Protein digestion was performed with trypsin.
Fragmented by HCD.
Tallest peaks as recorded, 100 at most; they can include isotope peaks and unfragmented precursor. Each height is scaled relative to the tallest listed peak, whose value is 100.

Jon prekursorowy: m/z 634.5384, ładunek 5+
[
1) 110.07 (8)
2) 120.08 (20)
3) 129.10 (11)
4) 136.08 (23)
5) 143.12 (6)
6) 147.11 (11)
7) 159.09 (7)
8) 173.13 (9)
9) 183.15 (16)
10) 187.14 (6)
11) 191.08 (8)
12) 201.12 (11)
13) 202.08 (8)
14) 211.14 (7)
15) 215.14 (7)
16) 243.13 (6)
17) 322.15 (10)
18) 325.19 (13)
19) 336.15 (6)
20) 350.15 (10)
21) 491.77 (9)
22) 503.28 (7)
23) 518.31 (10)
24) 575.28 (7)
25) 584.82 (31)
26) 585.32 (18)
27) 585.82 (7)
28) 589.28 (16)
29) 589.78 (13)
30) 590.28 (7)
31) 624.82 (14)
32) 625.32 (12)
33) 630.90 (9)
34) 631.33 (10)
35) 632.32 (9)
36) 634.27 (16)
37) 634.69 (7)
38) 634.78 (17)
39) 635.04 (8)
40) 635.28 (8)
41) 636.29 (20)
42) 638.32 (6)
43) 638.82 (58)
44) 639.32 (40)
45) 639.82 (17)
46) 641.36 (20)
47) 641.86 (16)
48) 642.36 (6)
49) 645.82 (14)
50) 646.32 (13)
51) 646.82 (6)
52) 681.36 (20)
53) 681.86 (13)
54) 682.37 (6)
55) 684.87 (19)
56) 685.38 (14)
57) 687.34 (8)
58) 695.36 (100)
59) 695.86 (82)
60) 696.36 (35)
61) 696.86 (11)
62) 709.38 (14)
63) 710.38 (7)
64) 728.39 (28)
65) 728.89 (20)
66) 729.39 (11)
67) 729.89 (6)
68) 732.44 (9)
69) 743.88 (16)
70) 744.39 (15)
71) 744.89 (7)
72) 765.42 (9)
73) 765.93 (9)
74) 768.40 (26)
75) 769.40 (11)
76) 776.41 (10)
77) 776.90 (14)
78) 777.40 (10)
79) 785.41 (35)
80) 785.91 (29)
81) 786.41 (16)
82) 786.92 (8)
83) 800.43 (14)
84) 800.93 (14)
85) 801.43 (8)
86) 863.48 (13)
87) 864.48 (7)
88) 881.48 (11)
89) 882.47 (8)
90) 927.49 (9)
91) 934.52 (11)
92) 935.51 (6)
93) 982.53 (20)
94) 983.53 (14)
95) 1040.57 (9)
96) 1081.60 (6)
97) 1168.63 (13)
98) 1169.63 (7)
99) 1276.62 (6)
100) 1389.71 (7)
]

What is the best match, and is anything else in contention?
YWGKRDEELVLPINSSLSVTLHQDQLK (99%)

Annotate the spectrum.
H immonium 110.07; y1-18 129.10; Y immonium 136.08; y1 147.11; W immonium 159.09; internal SL-28 173.13; internal LP-28 183.15; internal TL-28 187.14; internal SL 201.12; internal NS 202.08; internal LP 211.14; internal TL 215.14; internal EL 243.13; a2 322.15; internal PIN 325.19; b2 350.15; y8^2 491.77; y4 503.28; y10^2 584.82; y10^2 iso1 585.32; y10^2 iso2 585.82; b9^2 589.28; b9^2 iso1 589.78; b9^2 iso2 590.28; y5 631.33; b10^2 638.82; b10^2 iso1 639.32; b10^2 iso2 639.82; y11^2 641.36; y11^2 iso1 641.86; y11^2 iso2 642.36; y12^2 684.87; y12^2 iso1 685.38; b11^2 695.36; b11^2 iso1 695.86; b11^2 iso2 696.36; b11^2 iso3 696.86; y13^2 728.39; y13^2 iso1 728.89; y13^2 iso2 729.39; y13^2 iso3 729.89; b12^2 743.88; b12^2 iso1 744.39; b12^2 iso2 744.89; y6 768.40; y6 iso1 769.40; y14-18^2 776.41; y14-17^2 776.90; y14-17^2 iso1 777.40; y14^2 785.41; y14^2 iso1 785.91; y14^2 iso2 786.41; y14^2 iso3 786.92; b13^2 800.43; b13^2 iso1 800.93; b13^2 iso2 801.43; y7-18 863.48; y7-18 iso1 864.48; y7 881.48; y8 982.53; y8 iso1 983.53; y9 1081.60; y10 1168.63; y10 iso1 1169.63; b10 1276.62; b11 1389.71

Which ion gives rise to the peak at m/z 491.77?
The peak at m/z 491.77 belongs to y8^2, i.e. the last 8 residues (TLHQDQLK), charge 2+.